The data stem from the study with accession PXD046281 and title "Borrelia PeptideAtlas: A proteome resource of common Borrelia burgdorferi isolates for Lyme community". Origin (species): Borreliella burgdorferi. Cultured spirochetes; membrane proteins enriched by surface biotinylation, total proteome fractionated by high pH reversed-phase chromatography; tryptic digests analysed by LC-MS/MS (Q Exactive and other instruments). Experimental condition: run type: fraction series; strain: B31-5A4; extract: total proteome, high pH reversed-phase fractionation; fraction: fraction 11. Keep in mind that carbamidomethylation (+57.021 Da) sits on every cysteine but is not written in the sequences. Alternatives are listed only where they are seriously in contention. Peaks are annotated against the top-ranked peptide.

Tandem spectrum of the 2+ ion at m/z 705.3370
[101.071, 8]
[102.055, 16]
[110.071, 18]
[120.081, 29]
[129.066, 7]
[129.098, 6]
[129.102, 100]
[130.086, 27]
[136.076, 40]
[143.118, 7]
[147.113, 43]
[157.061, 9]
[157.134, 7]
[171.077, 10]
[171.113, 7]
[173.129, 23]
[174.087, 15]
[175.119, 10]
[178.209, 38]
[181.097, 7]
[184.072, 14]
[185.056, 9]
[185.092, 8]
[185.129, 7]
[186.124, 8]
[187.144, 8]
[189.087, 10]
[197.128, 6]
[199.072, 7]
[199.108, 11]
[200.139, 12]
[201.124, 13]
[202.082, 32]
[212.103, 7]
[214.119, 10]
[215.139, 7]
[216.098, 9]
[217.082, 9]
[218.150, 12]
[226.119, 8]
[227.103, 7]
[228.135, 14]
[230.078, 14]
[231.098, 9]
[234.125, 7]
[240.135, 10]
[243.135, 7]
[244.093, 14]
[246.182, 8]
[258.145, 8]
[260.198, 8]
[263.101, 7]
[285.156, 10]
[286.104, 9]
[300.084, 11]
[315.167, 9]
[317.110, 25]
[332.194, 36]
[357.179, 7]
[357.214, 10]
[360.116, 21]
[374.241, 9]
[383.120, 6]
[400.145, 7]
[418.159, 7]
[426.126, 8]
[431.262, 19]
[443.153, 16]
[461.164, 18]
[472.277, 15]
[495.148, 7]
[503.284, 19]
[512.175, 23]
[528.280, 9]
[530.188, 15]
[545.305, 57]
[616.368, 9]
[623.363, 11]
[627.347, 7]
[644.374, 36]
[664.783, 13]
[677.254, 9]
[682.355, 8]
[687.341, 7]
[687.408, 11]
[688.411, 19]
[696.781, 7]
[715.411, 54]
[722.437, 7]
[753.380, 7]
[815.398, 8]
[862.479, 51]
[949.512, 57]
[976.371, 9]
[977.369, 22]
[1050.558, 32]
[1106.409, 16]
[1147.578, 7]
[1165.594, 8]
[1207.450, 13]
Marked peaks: y1+ +K = 147.113; y2+ +A = 218.150; y3+ +N = 332.194; y4+ +V = 431.262; y5+ +N = 545.305; y6+ +V = 644.374; y7+ +A = 715.411; y8+ +F = 862.479; y9+ +S = 949.512; y10+ +T = 1050.558; y11+ +D = 1165.594; y1-H2O+ = 129.102; y1-NH3+ = 130.086; y2-H2O+ = 200.139; y2-NH3+ = 201.124; y3-NH3+ = 315.167; y5-NH3+ = 528.280; y6-NH3+ = 627.347; y11-H2O+ = 1147.578; a1+ = 102.055; a2+ = 217.082; int(AVN) = 285.156; immonium F = 120.081
Interpretation: (ac)-SN(deam)DTSFAVNVNAK (likely) or (ac)-SNDTSFAVNVNAK as its M+1 isotope (unlikely)
The 1 Da shift has two readings: isotope or deamidation.
Observed mass: 1408.659 Da